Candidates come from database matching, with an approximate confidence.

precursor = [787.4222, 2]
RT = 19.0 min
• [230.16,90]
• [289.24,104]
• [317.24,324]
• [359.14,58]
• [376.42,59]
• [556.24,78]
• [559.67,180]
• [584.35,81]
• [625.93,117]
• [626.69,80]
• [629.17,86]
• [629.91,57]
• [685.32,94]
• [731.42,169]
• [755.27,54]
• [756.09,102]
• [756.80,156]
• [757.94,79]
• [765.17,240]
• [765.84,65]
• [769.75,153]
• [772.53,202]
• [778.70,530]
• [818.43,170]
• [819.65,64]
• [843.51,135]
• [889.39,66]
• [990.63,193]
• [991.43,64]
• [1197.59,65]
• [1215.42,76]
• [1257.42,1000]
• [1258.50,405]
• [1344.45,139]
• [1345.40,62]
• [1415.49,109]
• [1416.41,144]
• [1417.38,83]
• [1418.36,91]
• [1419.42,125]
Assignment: [+229.1629]-SPGLTASPTSSPSR
Posterior probability: 0.90
Theoretical neutral mass: 1572.8310 Da
Precursor error: -0.8 ppm
Intensity explained: 58%
Bonds covered: 6 of 13
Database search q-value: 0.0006
From protein: FHF complex subunit HOOK-interacting protein 1B (Fhip1b, Q3U2I3)
Position in protein: 523-536
Protein's organism: Mus musculus
Observed mass: 1572.830 Da
Fragment ions: 289.24: a1, 317.24: b1, 359.14: y3, 556.24: a4, 584.35: b4, 685.32: b5, 731.42: y7, 778.70: p-H2O++, 818.43: y8, 843.51: b7, 889.39: y9, 990.63: y10, 991.43: y10 isotope, 1197.59: b11-H2O, 1257.42: y13, 1258.50: y13 isotope

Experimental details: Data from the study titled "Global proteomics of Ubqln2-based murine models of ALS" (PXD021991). The study's record names Homo sapiens and Mus musculus. Recorded for this sample: material: hippocampus; tmt channels: Ubqln2 knockout and wild type littermates mixed; method: TMT10-plex SPS-MS3, Orbitrap Fusion; fraction: 2. Protein cleavage by trypsin. Fragmentation by CID. The fragment scans are low resolution (about ±0.5 m/z).